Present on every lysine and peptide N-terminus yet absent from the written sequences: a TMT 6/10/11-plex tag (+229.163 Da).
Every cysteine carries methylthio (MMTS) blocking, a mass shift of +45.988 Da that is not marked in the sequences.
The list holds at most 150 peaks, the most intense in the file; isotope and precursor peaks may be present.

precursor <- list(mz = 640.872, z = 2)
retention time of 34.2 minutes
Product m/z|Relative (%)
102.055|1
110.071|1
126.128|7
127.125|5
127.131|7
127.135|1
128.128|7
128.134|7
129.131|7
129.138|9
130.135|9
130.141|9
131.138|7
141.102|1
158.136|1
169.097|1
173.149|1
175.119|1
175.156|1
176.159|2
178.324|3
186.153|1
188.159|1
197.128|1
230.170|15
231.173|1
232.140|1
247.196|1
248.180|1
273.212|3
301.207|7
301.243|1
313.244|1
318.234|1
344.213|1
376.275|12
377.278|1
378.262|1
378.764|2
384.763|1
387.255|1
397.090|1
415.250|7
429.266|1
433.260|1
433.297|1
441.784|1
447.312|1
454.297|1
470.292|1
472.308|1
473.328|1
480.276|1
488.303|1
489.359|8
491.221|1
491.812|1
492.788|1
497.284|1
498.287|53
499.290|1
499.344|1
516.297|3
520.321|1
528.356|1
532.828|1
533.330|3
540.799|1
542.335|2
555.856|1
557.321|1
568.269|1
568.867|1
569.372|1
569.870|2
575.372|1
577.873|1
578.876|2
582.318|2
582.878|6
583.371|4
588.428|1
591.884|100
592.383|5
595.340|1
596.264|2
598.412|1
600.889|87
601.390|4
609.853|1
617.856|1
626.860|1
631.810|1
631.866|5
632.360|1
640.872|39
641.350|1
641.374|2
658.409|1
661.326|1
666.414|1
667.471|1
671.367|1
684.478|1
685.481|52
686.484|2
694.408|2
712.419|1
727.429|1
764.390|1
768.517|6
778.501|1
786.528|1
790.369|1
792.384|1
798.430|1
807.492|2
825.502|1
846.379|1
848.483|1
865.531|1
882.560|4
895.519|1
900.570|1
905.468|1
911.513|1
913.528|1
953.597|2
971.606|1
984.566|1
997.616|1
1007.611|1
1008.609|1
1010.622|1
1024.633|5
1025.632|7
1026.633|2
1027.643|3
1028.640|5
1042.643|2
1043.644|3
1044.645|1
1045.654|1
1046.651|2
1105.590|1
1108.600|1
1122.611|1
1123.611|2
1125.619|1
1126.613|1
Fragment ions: 376.275 y1, 489.359 y2, 588.428 y3, 685.481 y4, 301.207 b1, 415.250 b2, 596.264 b3, 792.384 b5, 905.468 b6, 667.471 y4-H2O, 768.517 y5-H3PO4, 848.483 y5-H2O, 384.763 y5-H3PO4^2, 882.560 y6-H3PO4, 441.784 y6-H3PO4^2, 498.287 b3-H3PO4, 595.340 b4-H3PO4, 694.408 b5-H3PO4, 807.492 b6-H3PO4, 273.212 a1, 387.255 a2, 568.269 a3, 764.390 a5, 591.884 parent-H3PO4^2, 631.866 parent-H2O^2, 632.360 parent-NH3^2, 640.872 parent^2, 197.128 internal PV, 230.170 tag ion, 126.128 reporter, 127.125 reporter, 127.131 reporter, 127.135 reporter, 128.128 reporter, 128.134 reporter, 129.131 reporter, 129.138 reporter, 130.135 reporter, 130.141 reporter, 131.138 reporter, 231.173 tag ion 13C, 377.278 y1 13C, 499.290 b3-H3PO4 13C, 592.383 parent-H3PO4^2 13C, 641.374 parent^2 13C, 686.484 y4 13C
Plausible peptides: {"ANT(+79.97)PVLK": "near certain, 99%"}
Intensity explained: 66%; Bond coverage: 6 of 6; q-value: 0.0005; Protein: Transducin-like enhancer protein 1 (Tle1, Q62440); Protein positions: 308-314; Species: Mus musculus; Measured neutral mass: 1279.729 Da; Order taken from the database: none

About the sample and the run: This one is from Mus musculus. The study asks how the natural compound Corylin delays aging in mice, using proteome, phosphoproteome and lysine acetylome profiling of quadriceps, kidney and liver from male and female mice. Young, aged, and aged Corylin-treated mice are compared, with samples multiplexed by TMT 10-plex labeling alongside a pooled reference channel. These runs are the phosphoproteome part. Sample details: strain: C57BL/6J; material: quadriceps muscle; extract: TiO2 phosphopeptide enrichment (acetyl-lysine flow-through); sex: female; mixed groups: young, aged, aged + Corylin, pooled reference. Protein cleavage by trypsin. The data come from Orbitrap Fusion Lumos.